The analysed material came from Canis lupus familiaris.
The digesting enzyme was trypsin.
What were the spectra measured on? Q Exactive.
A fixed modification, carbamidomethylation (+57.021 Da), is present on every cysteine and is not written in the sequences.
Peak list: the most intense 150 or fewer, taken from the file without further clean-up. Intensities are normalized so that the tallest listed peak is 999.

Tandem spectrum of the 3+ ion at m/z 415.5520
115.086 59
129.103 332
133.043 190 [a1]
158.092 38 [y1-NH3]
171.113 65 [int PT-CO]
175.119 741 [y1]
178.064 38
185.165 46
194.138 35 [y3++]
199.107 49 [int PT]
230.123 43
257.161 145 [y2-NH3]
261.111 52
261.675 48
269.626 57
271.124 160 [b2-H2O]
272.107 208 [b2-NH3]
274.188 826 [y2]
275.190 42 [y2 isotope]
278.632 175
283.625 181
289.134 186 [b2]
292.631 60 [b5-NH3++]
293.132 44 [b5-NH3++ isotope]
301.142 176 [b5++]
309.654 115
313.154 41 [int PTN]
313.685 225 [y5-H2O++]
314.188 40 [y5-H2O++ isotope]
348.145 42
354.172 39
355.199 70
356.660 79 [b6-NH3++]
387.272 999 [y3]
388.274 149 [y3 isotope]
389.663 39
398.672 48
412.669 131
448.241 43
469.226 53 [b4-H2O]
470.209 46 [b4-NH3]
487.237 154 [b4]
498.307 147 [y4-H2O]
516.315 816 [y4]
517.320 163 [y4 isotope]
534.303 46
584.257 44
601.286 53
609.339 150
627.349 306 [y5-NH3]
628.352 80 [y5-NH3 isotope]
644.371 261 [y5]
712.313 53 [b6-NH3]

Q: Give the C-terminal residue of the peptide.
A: Arginine, i.e. R.

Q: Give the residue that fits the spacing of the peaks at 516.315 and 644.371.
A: The two peaks differ by 128.056; this matches glutamine (Q), residue mass 128.059.

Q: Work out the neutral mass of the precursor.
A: By the relation M = (m/z − 1.00728) × 3, M is 1243.634 Da.

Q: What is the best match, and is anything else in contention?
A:
- CKPTNQEIVR: confident

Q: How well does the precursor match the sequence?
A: Theoretical m/z 415.5520; mass error -0.1 ppm.